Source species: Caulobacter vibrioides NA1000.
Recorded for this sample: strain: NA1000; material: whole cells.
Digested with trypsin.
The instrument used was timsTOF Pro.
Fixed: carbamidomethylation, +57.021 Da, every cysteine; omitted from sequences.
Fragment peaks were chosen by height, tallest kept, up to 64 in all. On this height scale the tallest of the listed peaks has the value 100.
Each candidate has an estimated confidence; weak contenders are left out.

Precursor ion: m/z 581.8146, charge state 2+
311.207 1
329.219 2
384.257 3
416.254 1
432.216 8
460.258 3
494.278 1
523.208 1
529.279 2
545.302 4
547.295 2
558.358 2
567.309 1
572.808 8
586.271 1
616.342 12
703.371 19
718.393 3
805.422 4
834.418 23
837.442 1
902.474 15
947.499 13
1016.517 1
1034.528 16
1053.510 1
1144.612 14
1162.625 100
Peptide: KSLMSALAADR
Estimated confidence: 99%
Could also be: none
Modified residues: none | Monoisotopic mass: 1161.6176 Da | Precursor error: -2.5 ppm | Matched intensity: 82% | Bonds covered: 7 of 10 | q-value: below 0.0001 | Protein match: Potassium binding protein Kbp (CCNA_02779, A0A0H3C9Z0) | Measured neutral mass: 1161.615 Da
Marked peaks:
311.207 1 b3-H2O+
329.219 2 b3+
384.257 3 ?
416.254 1 ?
432.216 8 y4+
460.258 3 b4+
494.278 1 ?
523.208 1 ?
529.279 2 b5-H2O+
545.302 4 y5+
547.295 2 b5+
558.358 2 ?
567.309 1 ?
572.808 8 precursor-H2O++
586.271 1 ?
616.342 12 y6+
703.371 19 y7+
718.393 3 ?
805.422 4 ?
834.418 23 y8+
837.442 1 ?
902.474 15 ?
947.499 13 y9+
1016.517 1 y10-H2O+
1034.528 16 y10+
1053.510 1 ?
1144.612 14 ?
1162.625 100 precursor+